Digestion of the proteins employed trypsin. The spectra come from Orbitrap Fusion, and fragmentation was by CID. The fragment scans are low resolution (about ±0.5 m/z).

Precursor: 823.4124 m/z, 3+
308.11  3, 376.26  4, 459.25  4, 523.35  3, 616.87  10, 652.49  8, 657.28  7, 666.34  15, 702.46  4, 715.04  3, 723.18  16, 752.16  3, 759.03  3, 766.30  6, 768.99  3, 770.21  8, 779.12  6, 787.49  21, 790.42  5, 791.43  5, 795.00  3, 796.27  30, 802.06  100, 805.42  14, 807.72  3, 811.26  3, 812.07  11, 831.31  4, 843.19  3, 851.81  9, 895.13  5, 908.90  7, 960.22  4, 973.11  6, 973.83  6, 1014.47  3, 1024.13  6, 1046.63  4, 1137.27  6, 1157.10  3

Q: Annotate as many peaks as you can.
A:
y1 +K[+229.1629]: 376.26
y4 +NEM[+15.9949]: 766.30
y5 +E: 895.13
y6 +E: 1024.13
y7 +I: 1137.27
b3^2 +[+229.1629]-NRD: 308.11
b5 +VE: 843.19
b9^2: 616.87
b10^2 +V: 666.34
b11^2 +I: 723.18
b12^2 +E: 787.49
b13^2 +E: 851.81
b14^2 +N: 908.90

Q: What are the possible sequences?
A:
1) [+229.1629]-NRDVEMGNSVIEENEM[+15.9949]K[+229.1629]	0.99

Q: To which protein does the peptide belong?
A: Excitatory amino acid transporter 1 (SLC1A3, P43003), residues 504 to 520.

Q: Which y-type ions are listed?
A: y1, y4, y5, y6 and y7.

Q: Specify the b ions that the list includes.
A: b3, b5, b9, b10, b11, b12, b13 and b14.

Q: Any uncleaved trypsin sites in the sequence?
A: 1 left uncut: after R2.